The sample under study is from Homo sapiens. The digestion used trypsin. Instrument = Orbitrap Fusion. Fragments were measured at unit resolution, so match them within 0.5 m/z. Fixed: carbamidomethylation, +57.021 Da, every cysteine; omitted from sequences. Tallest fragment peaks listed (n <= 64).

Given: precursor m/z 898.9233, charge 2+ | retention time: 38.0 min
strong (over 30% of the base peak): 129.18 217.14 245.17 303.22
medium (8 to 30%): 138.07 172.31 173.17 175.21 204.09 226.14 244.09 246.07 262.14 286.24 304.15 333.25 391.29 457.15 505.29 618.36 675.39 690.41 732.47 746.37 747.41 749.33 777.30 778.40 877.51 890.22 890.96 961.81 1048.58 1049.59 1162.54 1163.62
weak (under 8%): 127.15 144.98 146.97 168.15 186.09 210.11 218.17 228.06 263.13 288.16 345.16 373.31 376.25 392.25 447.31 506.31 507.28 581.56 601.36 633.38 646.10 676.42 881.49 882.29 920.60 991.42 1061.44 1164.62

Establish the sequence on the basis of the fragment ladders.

The precursor m/z of 898.9233 at charge 2+ translates to a neutral mass of 1795.832 Da.

Beginning at water plus a proton (19.018), read the y ions from the C-terminus:
y1 175.21: +156.19 = R
y2 303.22: +128.01 = K/Q
y4 505.29: +202.07 = a gap consistent with A + M, or D + S, or T + T
y6 675.39: +170.10 = a gap consistent with A + V, or G + L/I
y7 746.37: +70.98 = A
y8 877.51: +131.14 = M
y9 991.42: +113.91 = N
y10 1048.58: +57.16 = G
y11 1162.54: +113.96 = N
Difference between MH+ and the last y ion: 634.30 = an unresolved gap

The b series goes from the N-terminus, and its starting value is a proton (1.007):
b2 245.17: +244.16 = a gap consistent with D + E, or F + P, or L/I + M, or M(+15.99) + P
b3 392.25: +147.08 = F
b4 507.28: +115.03 = D
b6 749.33: +242.05 = a gap consistent with E + L/I, or K/Q + N
b8 920.60: +171.27 = a gap consistent with G + N

Between the cleavages of b 507.28 and y 1162.54, by the precursor mass: 128.03 = K/Q

So far the sequence reads {244.16}FD(K/Q)NGNMA{170.10}{202.07}(K/Q)R, with masses in place of the unread parts.

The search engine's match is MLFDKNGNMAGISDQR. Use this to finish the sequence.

Gap 244.16 -> ML (244.125)
Gap 170.10 -> GI (170.106)
Gap 202.07 -> SD (202.059)
Total: 1795.835 Da calculated, 1795.832 Da from the precursor.

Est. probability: 0.99
Peak annotations: 175.21 -> y1, 217.14 -> a2, 245.17 -> b2, 286.24 -> y2-NH3, 303.22 -> y2, 392.25 -> b3, 505.29 -> y4, 506.31 -> y4 M+1, 507.28 -> b4, 601.36 -> y5-NH3, 618.36 -> y5 or b5-NH3, 646.10 -> y12++, 675.39 -> y6, 676.42 -> y6 M+1, 690.41 -> b13++, 732.47 -> b6-NH3, 746.37 -> y7, 747.41 -> y7 M+1, 749.33 -> b6, 877.51 -> y8, 890.22 -> p-H2O++, 920.60 -> b8, 991.42 -> y9, 1048.58 -> y10, 1049.59 -> y10 M+1, 1162.54 -> y11, 1163.62 -> y11 M+1